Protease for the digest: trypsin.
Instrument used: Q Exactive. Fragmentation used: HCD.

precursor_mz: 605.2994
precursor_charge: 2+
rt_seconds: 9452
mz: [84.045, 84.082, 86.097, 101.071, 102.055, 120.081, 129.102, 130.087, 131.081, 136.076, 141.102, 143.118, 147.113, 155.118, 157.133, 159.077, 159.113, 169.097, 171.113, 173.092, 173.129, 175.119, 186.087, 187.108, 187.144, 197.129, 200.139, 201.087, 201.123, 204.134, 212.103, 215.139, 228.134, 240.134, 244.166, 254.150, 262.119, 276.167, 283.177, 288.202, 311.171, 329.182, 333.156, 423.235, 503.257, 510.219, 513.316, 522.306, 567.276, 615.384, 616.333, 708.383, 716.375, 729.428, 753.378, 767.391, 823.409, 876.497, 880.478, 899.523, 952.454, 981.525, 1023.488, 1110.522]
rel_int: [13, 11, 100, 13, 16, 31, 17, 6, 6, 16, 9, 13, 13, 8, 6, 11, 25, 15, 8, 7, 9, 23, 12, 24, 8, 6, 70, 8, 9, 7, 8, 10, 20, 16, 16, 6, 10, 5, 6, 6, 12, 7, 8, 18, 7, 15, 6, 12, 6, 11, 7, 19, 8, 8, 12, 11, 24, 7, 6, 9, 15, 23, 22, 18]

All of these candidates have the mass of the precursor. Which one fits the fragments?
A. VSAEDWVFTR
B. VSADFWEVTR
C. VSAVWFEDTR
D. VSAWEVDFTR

Answer: A (VSAEDWVFTR). The matched b and y ions number 10 for A, 6 for B, 6 for C and 7 for D.

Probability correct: 0.99
Ion assignments: 84.045 = E-H2O immonium | 102.055 = E immonium | 120.081 = F immonium | 159.113 = a2 | 169.097 = b2-H2O | 175.119 = y1 | 187.108 = b2 | 240.134 = b3-H2O | 276.167 = y2 | 423.235 = y3 | 522.306 = y4 | 708.383 = y5 | 823.409 = y6 | 952.454 = y7 | 1023.488 = y8 | 1110.522 = y9